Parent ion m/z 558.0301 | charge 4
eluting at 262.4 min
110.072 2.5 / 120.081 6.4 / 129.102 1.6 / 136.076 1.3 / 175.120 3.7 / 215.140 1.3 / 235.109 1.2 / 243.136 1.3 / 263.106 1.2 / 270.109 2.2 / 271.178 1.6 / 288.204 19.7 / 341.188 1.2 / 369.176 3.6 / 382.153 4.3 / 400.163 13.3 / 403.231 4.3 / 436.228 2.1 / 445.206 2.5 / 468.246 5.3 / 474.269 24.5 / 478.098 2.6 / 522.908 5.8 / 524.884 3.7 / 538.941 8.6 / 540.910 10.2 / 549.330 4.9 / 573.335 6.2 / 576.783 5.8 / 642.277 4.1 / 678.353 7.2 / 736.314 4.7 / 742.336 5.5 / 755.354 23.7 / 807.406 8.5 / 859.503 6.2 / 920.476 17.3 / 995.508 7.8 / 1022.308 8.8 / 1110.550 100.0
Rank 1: DFHPLVGRDDLEDFVADLR (0.99)
Chemical formula: C99H149N27O32; Share of listed intensity explained: 34%; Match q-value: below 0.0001; From protein: SPX domain-containing protein (BN1205_105540, B6KW32); Protein positions: 762-780; Neutral mass: 2228.091 Da
Explained peaks:
110.072  immonium H
120.081  immonium F
175.120  y1
235.109  a2
263.106  b2
271.178  y2-NH3
288.204  y2
382.153  b3-H2O
400.163  b3
403.231  y3
474.269  y4
573.335  y5
576.783  b10++
755.354  b13++

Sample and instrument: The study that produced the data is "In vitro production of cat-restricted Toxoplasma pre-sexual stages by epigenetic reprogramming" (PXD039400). Species listed for the study: Homo sapiens and Toxoplasma gondii RH. Sample conditions: strain: RH AP2XII-1 mAID / AP2XI-2 mAID; material: infected human foreskin fibroblast cells; genotype: AP2XII-1 and AP2XI-2 conditional double knockdown (auxin-inducible degron); treatment: indole-3-acetic acid (AP2 depletion); time: 48 h; medium: DMEM with 10% fetal bovine serum. Protein cleavage by trypsin. Spectrometer: Q Exactive HF.